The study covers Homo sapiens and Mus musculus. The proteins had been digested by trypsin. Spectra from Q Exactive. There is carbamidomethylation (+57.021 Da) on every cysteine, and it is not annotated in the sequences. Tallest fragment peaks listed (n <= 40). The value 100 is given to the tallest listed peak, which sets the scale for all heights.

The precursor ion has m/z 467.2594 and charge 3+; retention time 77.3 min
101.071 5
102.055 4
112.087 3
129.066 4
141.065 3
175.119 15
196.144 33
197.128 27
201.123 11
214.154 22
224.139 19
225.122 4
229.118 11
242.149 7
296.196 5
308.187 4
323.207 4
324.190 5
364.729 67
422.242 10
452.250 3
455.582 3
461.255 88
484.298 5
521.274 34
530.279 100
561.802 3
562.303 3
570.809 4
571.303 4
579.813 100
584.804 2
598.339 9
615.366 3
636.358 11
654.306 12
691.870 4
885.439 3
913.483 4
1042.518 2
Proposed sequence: QLVESDINGLRR [low, 50%]; alternatively QLVESDLNGLRR [low, 50%]
These differ only by I and L, which have the same mass.
Precursor neutral mass: 1398.756 Da
Explained peaks, assuming the first:
y1 175.119
y5 615.366
y5++ 308.187
y6++ 364.729
y7++ 422.242
y9++ 530.279
y10++ 579.813
y11++ 636.358
b2 242.149
y4-NH3 484.298
y5-NH3 598.339
y8-NH3 913.483
y9-NH3 1042.518
y9-H2O++ 521.274
y10-H2O++ 570.809
y10-NH3++ 571.303
b2-H2O 224.139
b2-NH3 225.122
b3-H2O 323.207
b3-NH3 324.190
b4-H2O 452.250
b6-H2O 654.306
a1 101.071
a2 214.154
precursor-H2O+++ 461.255
int(VE-CO) 201.123
int(VE) 229.118
immonium E 102.055
immonium R-NH3 112.087